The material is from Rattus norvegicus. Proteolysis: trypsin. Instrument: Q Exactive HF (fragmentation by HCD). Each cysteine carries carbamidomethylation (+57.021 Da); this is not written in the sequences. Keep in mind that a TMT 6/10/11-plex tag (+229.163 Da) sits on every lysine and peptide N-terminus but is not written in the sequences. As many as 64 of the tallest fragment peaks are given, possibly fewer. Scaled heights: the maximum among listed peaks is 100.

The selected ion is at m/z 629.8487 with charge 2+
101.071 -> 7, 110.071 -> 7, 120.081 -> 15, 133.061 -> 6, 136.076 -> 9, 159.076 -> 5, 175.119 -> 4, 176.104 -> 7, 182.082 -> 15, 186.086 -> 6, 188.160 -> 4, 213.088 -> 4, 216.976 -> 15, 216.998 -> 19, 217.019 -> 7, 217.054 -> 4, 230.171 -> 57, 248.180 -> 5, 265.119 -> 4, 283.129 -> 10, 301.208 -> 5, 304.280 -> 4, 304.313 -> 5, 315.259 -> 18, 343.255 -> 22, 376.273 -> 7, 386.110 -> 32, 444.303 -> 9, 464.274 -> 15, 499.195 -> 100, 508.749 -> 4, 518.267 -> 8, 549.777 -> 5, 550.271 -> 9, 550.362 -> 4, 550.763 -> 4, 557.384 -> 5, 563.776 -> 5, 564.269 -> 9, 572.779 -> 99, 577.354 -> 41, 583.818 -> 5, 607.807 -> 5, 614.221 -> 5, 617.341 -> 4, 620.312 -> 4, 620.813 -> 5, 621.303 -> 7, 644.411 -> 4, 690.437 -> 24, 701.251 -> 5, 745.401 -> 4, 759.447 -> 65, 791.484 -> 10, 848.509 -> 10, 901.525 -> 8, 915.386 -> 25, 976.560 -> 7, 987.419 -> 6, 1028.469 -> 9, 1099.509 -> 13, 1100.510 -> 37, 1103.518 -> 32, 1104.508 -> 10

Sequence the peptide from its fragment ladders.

The 2+ precursor ion, m/z 629.8487, has neutral mass 1257.683 Da.

Start at 1.007 (a proton) and follow the b series from the N-terminus:
b1 301.208: +300.201 = A with the terminal +229.16
b2 464.274: +163.066 = Y
b3 577.354: +113.080 = L/I
b4 690.437: +113.083 = L/I
b5 791.484: +101.047 = T
b6 848.509: +57.025 = G
b7 976.560: +128.051 = Q
MH+ minus water minus the last b ion: 264.12 = tentatively T + Y, order unknown

Result: AYLLTGQ<264.12>, incomplete where a mass is shown. I and L are not distinguished.

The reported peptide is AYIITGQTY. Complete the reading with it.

- TY: calculated 264.111, observed 264.12
Whole peptide: calculated 1257.681 Da, measured 1257.683.

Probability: 0.99
Peaks accounted for: whole tag (230.171) | b(3) (577.354) | b(4) (690.437) | b(2) (464.274) | y(1) (182.082) | b(5) (791.484) | b(6) (848.509) | y(2) (283.129) | imm Y (136.076) | imm Q (101.071) | b(7) (976.560) | b(1) (301.208) | y(2)-H2O (265.119)